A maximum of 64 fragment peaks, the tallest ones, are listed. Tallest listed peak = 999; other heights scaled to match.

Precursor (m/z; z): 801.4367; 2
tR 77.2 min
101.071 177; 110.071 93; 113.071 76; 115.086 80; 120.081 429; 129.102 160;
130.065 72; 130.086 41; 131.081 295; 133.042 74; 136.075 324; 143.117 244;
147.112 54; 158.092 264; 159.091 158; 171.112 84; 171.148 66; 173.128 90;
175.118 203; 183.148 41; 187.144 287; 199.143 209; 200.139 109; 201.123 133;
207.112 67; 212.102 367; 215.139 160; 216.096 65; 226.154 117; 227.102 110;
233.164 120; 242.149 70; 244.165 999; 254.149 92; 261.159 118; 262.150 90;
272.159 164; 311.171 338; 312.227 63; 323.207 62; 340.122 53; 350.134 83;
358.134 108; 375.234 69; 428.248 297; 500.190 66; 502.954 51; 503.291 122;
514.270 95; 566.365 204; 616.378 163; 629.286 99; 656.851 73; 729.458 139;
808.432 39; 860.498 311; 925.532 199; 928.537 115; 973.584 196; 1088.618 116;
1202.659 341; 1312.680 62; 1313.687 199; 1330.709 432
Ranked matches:
  [Carbamidomethyl]-TIQNDIMLLQLSR	low, 50%
Precursor neutral mass: 1600.859 Da
Annotated peaks: imm Q = 101.071 | a1 = 131.081 | y1-NH3 = 158.092 | LS-CO internal = 173.128 | y1 = 175.118 | LS internal = 201.123 | IQ internal = 242.149 | a2 = 244.165 | b2-H2O = 254.149 | y2 = 262.150 | b2 = 272.159 | QND internal = 358.134 | y3 = 375.234 | y4 = 503.291 | y5 = 616.378 | b5 = 629.286 | y11-H2O++ = 656.851 | y6 = 729.458 | y7 = 860.498 | y8 = 973.584 | y9 = 1088.618 | y10 = 1202.659 | y11-NH3 = 1313.687 | y11 = 1330.709

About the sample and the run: Species listed for the study: Mycobacterium tuberculosis and Homo sapiens. The sample: extract: FASP tryptic digest. The digest was prepared with trypsin. For these measurements the instrument was Q Exactive and fragmentation was done by HCD.